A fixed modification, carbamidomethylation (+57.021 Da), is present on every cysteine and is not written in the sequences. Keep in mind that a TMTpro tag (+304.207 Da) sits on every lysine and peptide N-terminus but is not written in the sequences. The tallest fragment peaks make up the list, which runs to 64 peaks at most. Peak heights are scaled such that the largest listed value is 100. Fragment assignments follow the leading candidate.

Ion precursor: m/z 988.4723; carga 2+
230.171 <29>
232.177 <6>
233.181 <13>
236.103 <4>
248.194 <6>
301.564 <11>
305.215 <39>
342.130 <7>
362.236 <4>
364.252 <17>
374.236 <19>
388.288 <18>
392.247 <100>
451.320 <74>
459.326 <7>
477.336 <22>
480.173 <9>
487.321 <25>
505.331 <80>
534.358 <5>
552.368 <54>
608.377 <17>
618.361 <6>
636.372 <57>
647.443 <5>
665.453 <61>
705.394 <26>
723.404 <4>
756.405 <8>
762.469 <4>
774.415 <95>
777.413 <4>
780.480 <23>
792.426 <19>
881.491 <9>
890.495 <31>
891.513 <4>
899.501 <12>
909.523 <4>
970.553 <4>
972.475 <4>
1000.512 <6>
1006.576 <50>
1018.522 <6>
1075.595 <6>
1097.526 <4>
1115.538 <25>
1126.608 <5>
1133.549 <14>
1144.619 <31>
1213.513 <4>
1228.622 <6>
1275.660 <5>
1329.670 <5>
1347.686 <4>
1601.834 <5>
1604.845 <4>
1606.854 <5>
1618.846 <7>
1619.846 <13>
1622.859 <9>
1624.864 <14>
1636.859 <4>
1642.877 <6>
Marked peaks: 451.320 [y1] | 552.368 [y2] | 665.453 [y3] | 780.480 [y4] | 909.523 [y5] | 1006.576 [y6] | 392.247 [b1] | 505.331 [b2] | 636.372 [b3] | 534.358 [y2-H2O] | 647.443 [y3-H2O] | 762.469 [y4-H2O] | 891.513 [y5-H2O] | 1075.595 [y7-H3PO4] | 487.321 [b2-H2O] | 618.361 [b3-H2O] | 705.394 [b4-H3PO4] | 1213.513 [b8-H3PO4] | 364.252 [a1] | 477.336 [a2] | 608.377 [a3] | 342.130 [internal PED] | 305.215 [tag ion]
Best hit: SLMS[Phospho]S[Phospho]PEDLTK - confident
Modified residues: phosphorylation on S4 and phosphorylation on S5 | Chemical formula: C66[13C]14H138N14[15N]4O32P2S | Error: +1.5 ppm | Cleavages seen: 9 of 10 | Source protein: Microtubule-associated protein 1B (Map1b, P14873) | Location: 825-835 | Protein's organism: Mus musculus | Precursor neutral mass: 1974.930 Da

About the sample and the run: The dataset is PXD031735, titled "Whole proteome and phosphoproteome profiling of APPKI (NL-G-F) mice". Organism of origin: Mus musculus. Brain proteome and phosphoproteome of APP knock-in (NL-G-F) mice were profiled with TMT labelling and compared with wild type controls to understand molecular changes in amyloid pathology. Digested with trypsin. Instrument used: Q Exactive HF. Fragmentation used: HCD.